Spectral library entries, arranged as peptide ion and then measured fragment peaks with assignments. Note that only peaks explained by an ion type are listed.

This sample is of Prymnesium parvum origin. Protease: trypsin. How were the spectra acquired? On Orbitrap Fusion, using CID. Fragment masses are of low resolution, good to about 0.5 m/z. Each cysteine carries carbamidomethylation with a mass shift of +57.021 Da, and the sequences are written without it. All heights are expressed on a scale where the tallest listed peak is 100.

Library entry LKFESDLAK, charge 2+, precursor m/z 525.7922
242.2 18 b2
331.2 9 y3
389.2 6 b3
500.3 5 b4-H2O
516.7 51 p-H2O 2+
518.3 12 b4
519.1 5 b4 M+1
533.3 15 y5
662.2 7 y6
809.4 100 y7
904.4 6 b8
Estimated confidence: 99%